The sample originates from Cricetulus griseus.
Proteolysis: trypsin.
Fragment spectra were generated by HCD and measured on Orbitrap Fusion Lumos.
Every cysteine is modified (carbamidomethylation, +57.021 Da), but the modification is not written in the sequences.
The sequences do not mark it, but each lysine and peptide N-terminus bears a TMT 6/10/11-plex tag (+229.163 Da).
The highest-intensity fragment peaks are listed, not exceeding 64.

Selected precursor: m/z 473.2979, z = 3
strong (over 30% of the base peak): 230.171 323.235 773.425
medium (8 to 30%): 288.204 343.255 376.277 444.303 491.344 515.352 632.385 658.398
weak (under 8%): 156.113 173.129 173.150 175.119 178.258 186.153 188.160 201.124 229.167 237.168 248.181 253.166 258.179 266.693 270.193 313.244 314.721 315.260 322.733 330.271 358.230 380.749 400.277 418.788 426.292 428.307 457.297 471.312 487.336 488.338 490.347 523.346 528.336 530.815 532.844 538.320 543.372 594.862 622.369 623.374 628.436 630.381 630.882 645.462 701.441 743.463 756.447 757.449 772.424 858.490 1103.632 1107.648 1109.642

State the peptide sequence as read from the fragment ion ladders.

Since the precursor at m/z 473.2979 has charge 3+, its neutral mass is 1416.872 Da.

b series, reading in from the N-terminus, initial value a proton (1.007):
b1 343.255: +342.248 = L/I with the terminal +229.16
b2 444.303: +101.048 = T
b3 543.372: +99.069 = V
b4 658.398: +115.026 = D
b5 773.425: +115.027 = D
From the last b ion to the whole peptide (MH+ - H2O): 626.44 = a gap (residues unknown)

Result: LTVDD{626.44}, incomplete where a mass is shown. L is written for L/I.

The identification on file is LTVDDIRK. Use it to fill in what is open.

IRK[TMT6plex] weighs 626.443, for the gap of 626.44.
The whole peptide comes to 1416.871 Da, against 1416.872 measured.

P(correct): 0.99
Annotation: 376.277 -> y1 +K, 266.693 -> y2++ +R, 645.462 -> y3 +I, 323.235 -> y3++, 380.749 -> y4++ +D, 538.320 -> y7++ +TVD, 343.255 -> b1 +L, 444.303 -> b2 +T, 543.372 -> b3 +V, 658.398 -> b4 +D, 773.425 -> b5 +D, 515.352 -> y2-NH3, 258.179 -> y2-NH3++, 628.436 -> y3-NH3, 314.721 -> y3-NH3++, 743.463 -> y4-NH3, 858.490 -> y5-NH3, 426.292 -> b2-H2O, 315.260 -> a1, 173.129 -> int. TV-CO, 201.124 -> int. TV, 270.193 -> int. IR, 230.171 -> whole tag